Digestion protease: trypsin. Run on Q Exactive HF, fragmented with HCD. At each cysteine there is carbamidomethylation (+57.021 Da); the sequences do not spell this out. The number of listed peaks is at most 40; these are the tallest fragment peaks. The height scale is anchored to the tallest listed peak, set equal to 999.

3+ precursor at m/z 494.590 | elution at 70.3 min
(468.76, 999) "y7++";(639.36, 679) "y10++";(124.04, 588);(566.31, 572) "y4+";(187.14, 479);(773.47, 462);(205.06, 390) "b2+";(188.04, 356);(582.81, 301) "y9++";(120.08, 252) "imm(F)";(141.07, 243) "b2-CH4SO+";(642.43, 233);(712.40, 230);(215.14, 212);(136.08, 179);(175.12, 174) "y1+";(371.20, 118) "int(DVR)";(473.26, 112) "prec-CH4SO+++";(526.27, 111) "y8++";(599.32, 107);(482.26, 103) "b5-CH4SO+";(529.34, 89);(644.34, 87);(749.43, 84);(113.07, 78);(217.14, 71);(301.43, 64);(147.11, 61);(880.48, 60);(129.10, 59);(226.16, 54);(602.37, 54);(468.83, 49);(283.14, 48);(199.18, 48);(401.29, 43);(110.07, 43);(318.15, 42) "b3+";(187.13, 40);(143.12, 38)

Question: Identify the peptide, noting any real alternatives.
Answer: GM(ox)ILDVRDPFFR [99%]

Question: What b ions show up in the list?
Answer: b2 and b3.